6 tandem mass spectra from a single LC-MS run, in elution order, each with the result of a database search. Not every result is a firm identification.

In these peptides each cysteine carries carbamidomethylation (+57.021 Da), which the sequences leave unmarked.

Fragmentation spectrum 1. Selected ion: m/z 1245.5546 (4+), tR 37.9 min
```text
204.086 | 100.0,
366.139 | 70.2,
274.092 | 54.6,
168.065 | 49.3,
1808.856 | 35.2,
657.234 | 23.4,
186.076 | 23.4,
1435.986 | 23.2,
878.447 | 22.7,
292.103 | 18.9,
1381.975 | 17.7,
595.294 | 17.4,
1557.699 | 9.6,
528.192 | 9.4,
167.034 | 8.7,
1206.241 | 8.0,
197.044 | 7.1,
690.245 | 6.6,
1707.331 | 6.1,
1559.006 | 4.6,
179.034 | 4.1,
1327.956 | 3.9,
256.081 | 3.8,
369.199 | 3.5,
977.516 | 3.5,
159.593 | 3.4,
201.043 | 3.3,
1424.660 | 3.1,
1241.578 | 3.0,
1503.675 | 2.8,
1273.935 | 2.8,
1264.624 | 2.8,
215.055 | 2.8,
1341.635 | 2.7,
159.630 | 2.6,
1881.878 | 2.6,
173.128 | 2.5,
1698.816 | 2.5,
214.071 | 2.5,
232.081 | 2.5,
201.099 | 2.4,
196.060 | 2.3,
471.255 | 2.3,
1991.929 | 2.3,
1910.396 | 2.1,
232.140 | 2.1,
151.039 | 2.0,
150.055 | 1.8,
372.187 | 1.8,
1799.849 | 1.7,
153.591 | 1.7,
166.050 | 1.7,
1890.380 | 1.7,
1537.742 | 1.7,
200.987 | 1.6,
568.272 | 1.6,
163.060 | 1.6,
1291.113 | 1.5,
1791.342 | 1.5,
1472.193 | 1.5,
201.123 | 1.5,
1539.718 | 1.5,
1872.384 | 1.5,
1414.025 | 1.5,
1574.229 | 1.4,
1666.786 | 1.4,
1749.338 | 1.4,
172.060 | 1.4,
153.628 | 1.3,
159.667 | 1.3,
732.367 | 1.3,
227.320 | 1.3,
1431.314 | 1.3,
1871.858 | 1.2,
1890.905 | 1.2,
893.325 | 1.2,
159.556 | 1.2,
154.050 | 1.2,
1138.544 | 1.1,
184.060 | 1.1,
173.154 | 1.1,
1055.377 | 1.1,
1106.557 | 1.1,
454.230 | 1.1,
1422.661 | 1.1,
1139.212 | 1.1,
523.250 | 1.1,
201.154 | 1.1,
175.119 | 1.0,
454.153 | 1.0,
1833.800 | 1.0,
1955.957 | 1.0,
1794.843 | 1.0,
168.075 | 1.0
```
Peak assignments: {"y1+ +R": 175.119, "y2+ +G": 232.140, "y3+ +H": 369.199, "y5+ +PE": 595.294, "y8+ +PSV": 878.447, "y9+ +V": 977.516, "y10+ +E": 1106.557, "y12+ +GT": 1264.624, "y13+ +C": 1424.660, "y14+ +L": 1537.742, "y15+ +E": 1666.786, "y16+ +Q": 1794.843, "y17+ +S": 1881.878, "y23++": 1241.578, "y24++ +V": 1291.113, "y25++ +T": 1341.635, "y27++ +NF": 1472.193, "b2+ +SL": 201.123, "b4+ +GN": 372.187, "b5+ +V": 471.255, "b7+ +NF": 732.367, "b5-NH3+": 454.230, "b6-NH3+": 568.272, "a2+": 173.128, "oxonium HexNAc-2H2O": 168.065, "oxonium HexNAc-H2O": 186.076, "oxonium HexNAc": 204.086, "oxonium HexHexNAc": 366.139, "oxonium Hex2HexNAc": 528.192, "Y0+++": 1138.544, "Y1+++": 1206.241, "Y2+++": 1273.935, "Y3+++": 1327.956, "Y4+++": 1381.975, "Y5+++": 1435.986, "Y0++": 1707.331, "Y1++": 1808.856, "Y2++": 1910.396}
Top hit: SLGNVNFTVSAEALESQELCGTEVPSVPEHGR with an N-glycan of about 1566 Da, composition not settled (prob. 90%)

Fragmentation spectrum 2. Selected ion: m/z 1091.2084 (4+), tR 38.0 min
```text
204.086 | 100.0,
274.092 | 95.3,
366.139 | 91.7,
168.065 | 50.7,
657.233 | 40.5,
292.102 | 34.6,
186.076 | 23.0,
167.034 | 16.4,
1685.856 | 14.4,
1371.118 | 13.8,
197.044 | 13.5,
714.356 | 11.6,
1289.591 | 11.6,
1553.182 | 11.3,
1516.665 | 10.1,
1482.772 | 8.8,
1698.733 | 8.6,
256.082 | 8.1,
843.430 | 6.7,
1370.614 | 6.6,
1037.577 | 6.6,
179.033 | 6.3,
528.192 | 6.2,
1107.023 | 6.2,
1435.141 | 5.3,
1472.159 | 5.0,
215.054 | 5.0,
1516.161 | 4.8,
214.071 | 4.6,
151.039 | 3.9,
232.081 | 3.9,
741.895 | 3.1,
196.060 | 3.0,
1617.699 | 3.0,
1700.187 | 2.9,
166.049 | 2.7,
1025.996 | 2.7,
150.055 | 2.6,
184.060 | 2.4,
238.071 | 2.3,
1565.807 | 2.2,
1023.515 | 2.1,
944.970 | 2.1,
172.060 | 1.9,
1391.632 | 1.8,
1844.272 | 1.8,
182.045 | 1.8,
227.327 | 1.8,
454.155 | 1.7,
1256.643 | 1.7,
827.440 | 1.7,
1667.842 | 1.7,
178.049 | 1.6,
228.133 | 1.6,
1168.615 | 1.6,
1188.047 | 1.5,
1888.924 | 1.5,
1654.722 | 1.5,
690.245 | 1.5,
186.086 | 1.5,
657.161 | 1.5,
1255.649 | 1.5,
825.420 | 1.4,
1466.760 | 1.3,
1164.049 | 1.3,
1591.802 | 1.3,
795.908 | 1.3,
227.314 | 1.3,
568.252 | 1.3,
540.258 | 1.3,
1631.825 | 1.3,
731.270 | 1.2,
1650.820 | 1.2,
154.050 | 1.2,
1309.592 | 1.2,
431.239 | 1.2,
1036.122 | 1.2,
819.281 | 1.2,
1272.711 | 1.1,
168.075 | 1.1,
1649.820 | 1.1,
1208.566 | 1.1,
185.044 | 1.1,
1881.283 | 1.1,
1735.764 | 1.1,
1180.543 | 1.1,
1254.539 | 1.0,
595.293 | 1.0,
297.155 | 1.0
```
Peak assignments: {"y3+ +FHK": 431.239, "y6+ +PAD": 714.356, "y7+ +L": 827.440, "y9+ +PL": 1037.577, "y10+ +M": 1168.615, "y11+ +S": 1255.649, "b2+ +NL": 228.133, "b3-H2O+": 297.155, "oxonium HexNAc-2H2O": 168.065, "oxonium HexNAc-H2O": 186.076, "oxonium HexNAc": 204.086, "oxonium NeuAc-H2O": 274.092, "oxonium NeuAc": 292.102, "oxonium HexHexNAc": 366.139, "oxonium Hex2HexNAc": 528.192, "oxonium HexHexNAcNeuAc": 657.233, "Y0++": 741.895, "Y1++": 843.430, "Y2++": 944.970, "Y3++": 1025.996, "Y4++": 1107.023, "Y5++": 1188.047, "Y0+": 1482.772, "Y1+": 1685.856, "Y2+": 1888.924, "internal PADFH": 568.252, "y11+ isotope": 1256.643}
Top hit: NLSMPLLPADFHK, glycosylated (about 2879 Da of glycan, composition uncertain) (prob. 90%)

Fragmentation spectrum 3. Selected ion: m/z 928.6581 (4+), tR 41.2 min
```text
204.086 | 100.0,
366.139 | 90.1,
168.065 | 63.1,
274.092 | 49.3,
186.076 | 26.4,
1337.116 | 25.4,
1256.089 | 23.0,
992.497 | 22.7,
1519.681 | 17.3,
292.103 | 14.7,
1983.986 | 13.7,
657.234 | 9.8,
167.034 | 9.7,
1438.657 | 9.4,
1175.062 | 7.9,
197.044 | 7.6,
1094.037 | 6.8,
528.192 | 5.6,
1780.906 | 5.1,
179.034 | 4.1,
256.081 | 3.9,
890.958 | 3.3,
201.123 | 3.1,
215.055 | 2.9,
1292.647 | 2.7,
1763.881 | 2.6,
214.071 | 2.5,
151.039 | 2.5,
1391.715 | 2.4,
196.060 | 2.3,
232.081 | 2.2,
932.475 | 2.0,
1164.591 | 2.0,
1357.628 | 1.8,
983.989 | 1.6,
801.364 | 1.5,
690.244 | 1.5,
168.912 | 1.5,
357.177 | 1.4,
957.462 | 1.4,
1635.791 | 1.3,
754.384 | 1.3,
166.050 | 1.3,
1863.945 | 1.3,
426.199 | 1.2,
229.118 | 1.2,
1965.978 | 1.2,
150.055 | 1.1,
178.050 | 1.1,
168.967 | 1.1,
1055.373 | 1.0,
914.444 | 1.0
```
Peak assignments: {"y6+": 754.384, "b2+ +DL": 229.118, "b3+ +Q": 357.177, "b7+": 801.364, "b8+ +I": 914.444, "b10+ +LH": 1164.591, "b11+ +Q": 1292.647, "b12+ +V": 1391.715, "b4-H2O+": 426.199, "a2+": 201.123, "oxonium HexNAc-2H2O": 168.065, "oxonium HexNAc-H2O": 186.076, "oxonium HexNAc": 204.086, "oxonium HexHexNAc": 366.139, "oxonium Hex2HexNAc": 528.192, "Y0++": 890.958, "Y1++": 992.497, "Y2++": 1094.037, "Y3++": 1175.062, "Y4++": 1256.089, "Y5++": 1337.116, "Y0+": 1780.906, "Y1+": 1983.986}
Top hit: DLQSLEDILHQVENK carrying about 1931 Da of N-glycan of unsettled composition (prob. 90%)

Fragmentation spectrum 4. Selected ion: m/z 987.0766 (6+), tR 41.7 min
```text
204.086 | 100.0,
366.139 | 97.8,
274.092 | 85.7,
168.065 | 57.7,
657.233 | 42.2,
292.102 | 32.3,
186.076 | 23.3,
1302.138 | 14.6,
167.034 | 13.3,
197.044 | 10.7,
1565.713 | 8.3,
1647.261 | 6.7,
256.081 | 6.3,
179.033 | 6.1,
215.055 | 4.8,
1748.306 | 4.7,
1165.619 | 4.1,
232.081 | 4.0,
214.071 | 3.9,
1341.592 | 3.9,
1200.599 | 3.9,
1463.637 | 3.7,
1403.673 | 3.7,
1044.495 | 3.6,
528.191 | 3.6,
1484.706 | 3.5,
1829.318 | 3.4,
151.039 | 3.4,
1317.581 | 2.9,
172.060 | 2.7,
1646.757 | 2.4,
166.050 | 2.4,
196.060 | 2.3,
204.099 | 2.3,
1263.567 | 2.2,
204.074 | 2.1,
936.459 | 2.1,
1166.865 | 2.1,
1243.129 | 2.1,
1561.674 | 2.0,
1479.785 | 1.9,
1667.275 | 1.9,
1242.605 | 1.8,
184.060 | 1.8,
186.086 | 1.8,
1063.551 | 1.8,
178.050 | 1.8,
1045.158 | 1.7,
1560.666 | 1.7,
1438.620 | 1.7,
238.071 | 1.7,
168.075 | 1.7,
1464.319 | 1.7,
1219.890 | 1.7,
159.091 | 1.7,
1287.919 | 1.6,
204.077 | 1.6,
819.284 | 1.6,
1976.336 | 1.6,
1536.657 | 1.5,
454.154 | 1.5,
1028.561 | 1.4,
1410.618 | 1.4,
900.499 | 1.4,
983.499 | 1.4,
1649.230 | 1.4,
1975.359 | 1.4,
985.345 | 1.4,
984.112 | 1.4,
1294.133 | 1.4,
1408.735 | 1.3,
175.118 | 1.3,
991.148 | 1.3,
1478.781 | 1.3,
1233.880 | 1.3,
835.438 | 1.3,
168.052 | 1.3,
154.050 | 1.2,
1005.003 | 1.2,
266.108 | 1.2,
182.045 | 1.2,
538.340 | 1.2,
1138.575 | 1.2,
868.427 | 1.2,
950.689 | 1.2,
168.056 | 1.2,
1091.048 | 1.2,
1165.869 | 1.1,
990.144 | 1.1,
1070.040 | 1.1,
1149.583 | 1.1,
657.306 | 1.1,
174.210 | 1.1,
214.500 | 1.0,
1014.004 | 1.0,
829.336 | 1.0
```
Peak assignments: {"y1+ +R": 175.118, "y4+ +HLL": 538.340, "y7+ +SFQ": 900.499, "y8+ +Q": 1028.561, "y9+ +H": 1165.619, "y12+ +AEI": 1478.781, "y18++": 1070.040, "oxonium HexNAc-2H2O": 168.065, "oxonium HexNAc-H2O": 186.076, "oxonium HexNAc": 204.086, "oxonium NeuAc-H2O": 274.092, "oxonium NeuAc": 292.102, "oxonium HexHexNAc": 366.139, "oxonium Hex2HexNAc": 528.191, "oxonium HexHexNAcNeuAc": 657.233, "Y1+++": 868.427, "Y3+++": 990.144, "Y0++": 1200.599, "Y1++": 1302.138, "Y2++": 1403.673, "Y3++": 1484.706, "Y5++": 1646.757, "y12+ isotope": 1479.785, "Y5++ isotope": 1647.261}
Top hit: FN(+3517.23)LTETSEAEIHQSFQHLLR (prob. 90%)
Monoisotopic mass: 5916.4146 Da
Mass error: +0.2 ppm
Stretches of unproven order: F1-N2, L3-E8, A9-I11, S14-Q16, H17-L19

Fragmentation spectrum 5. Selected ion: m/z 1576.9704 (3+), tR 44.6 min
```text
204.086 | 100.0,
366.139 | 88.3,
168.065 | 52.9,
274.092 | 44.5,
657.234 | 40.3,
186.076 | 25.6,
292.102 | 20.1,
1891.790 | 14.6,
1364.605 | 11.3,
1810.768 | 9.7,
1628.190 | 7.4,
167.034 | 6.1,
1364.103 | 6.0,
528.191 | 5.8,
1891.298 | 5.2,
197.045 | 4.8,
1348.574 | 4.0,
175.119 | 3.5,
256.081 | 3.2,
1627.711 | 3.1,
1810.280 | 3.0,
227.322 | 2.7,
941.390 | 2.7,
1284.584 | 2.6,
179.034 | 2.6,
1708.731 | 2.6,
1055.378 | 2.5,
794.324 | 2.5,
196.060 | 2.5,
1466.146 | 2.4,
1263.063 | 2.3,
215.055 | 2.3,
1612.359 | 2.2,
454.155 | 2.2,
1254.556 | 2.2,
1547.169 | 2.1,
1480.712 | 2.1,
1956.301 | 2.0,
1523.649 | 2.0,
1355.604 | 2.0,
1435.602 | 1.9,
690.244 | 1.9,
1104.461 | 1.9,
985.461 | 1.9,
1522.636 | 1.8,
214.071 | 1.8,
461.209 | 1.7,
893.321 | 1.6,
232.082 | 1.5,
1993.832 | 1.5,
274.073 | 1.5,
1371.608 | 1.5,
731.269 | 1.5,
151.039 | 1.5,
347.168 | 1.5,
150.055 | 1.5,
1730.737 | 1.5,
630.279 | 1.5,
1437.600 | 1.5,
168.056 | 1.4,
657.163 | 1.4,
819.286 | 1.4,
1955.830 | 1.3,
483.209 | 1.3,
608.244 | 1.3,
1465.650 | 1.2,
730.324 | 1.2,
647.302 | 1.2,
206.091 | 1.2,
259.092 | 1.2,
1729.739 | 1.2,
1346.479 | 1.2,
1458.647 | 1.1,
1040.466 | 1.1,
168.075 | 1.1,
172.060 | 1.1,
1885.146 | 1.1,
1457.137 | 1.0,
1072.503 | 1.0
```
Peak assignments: {"y1+ +R": 175.119, "y3+ +GD": 347.168, "y4+ +N": 461.209, "y5+ +M(+15.99)": 608.244, "y6+ +W": 794.324, "y7+ +F": 941.390, "y8+ +Y": 1104.461, "y10+ +PF": 1348.574, "y11+ +S": 1435.602, "y12+ +S": 1522.636, "b5+": 647.302, "y6-CH4SO+": 730.324, "y10-CH4SO+": 1284.584, "y11-CH4SO+": 1371.608, "y12-CH4SO+": 1458.647, "b4-NH3+": 483.209, "b5-NH3+": 630.279, "b8-NH3+": 985.461, "oxonium HexNAc-2H2O": 168.065, "oxonium HexNAc-H2O": 186.076, "oxonium HexNAc": 204.086, "oxonium NeuAc-H2O": 274.092, "oxonium NeuAc": 292.102, "oxonium HexHexNAc": 366.139, "oxonium Hex2HexNAc": 528.191, "oxonium HexHexNAcNeuAc": 657.234, "Y1++": 1364.103, "Y2++": 1465.650, "Y5++": 1708.731, "internal EE": 259.092, "Y1++ isotope": 1364.605, "Y2++ isotope": 1466.146, "y12+ isotope": 1523.649}
Top hit: QLEEFLN(+2204.77)QSSPFYFWM(+15.99)NGDR (prob. 90%)
Monoisotopic mass: 4727.8890 Da
Mass error: +0.1 ppm
Stretches of unproven order: Q1-F5, L6-Q8, P11-F12, G18-D19

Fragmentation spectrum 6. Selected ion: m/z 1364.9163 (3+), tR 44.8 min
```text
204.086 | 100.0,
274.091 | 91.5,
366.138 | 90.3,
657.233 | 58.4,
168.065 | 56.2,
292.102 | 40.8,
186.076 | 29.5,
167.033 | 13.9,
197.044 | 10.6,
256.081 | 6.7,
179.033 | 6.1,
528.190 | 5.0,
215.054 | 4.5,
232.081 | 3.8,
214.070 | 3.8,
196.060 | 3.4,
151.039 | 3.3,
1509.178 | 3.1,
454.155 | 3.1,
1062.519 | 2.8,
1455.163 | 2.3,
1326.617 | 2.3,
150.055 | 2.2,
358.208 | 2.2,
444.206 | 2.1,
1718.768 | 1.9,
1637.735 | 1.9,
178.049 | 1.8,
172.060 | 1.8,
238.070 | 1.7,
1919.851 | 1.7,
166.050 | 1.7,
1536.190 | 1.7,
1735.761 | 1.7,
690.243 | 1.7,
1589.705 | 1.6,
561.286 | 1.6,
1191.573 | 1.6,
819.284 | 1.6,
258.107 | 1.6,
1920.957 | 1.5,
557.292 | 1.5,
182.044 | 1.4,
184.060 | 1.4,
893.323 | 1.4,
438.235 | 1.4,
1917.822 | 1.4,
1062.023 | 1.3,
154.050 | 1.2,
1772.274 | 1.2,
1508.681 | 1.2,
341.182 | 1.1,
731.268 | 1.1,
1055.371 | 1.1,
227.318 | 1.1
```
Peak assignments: none
Top hit: no reliable match

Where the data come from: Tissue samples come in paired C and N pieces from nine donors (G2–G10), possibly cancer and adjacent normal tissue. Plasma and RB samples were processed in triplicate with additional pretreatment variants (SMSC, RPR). The sample: material: plasma. enzyme=trypsin. Dissociation method: HCD.